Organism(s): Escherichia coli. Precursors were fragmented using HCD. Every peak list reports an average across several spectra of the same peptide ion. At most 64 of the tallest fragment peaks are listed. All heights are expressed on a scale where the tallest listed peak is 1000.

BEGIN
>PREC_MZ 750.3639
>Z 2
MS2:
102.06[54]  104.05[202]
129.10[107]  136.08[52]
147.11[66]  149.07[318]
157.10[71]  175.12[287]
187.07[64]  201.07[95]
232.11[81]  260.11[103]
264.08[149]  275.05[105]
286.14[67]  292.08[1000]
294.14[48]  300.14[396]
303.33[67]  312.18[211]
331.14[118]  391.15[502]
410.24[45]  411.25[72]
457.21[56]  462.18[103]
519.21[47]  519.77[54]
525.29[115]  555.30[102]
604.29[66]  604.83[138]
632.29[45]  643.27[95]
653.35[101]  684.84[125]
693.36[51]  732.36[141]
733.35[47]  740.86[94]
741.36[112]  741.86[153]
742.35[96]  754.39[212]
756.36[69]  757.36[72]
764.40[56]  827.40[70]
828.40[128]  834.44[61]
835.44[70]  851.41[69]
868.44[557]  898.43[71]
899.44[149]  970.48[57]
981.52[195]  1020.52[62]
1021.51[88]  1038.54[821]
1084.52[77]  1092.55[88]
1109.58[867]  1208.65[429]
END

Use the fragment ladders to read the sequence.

The precursor, m/z 750.3639 with charge state 2+, has neutral mass 1498.713 Da.

Starting from water plus a proton (19.018), the y series reads from the C-terminus:
y1 175.12: +156.10 = R
y2 312.18: +137.06 = H
y3 411.25: +99.07 = V
y4 525.29: +114.04 = N
y5 653.35: +128.06 = Q
y6 754.39: +101.04 = T
y7 868.44: +114.05 = N
y8 981.52: +113.08 = L/I
y9 1038.54: +57.02 = G
y10 1109.58: +71.04 = A
y11 1208.65: +99.07 = V
The gap from the last y ion to the whole peptide (MH+) is 291.07, which corresponds to an unresolved gap

The b series is read from the N-terminus and starts from a proton (1.007):
b? 292.08: +291.07 = an unresolved gap
b? 391.15: +99.07 = V
b? 462.18: +71.03 = A
b? 519.21: +57.03 = G
b? 632.29: +113.08 = L/I

The steps fix <gap 291.07>VAGLNTQNVHR, where a mass stands for residues that they leave open. Any L could be I.

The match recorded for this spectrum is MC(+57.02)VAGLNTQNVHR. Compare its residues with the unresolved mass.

The gap of 291.07 is MC(+57.02), calculated 291.071.
Calculated mass 1498.713 Da; observed 1498.713 Da.

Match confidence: high
Ion assignments:
ion	m/z
imm(M)	104.05
y1	175.12
internal C(+57.02)V-CO	232.11
internal C(+57.02)V	260.11
a2	264.08
b2	292.08
y2	312.18
internal C(+57.02)VA	331.14
b3	391.15
y3	411.25
b4	462.18
b5	519.21
y9 2+	519.77
y4	525.29
a6	604.29
y11 2+	604.83
b6	632.29
y5	653.35
y12 2+	684.84
parent-H2O 2+	741.36
parent-NH3 2+	741.86
parent-NH3 2+ M+1	742.35
y6	754.39
y7-NH3	851.41
y7	868.44
y8	981.52
y9-H2O	1020.52
y9-NH3	1021.51
y9	1038.54
y10-NH3	1092.55
y10	1109.58
y11	1208.65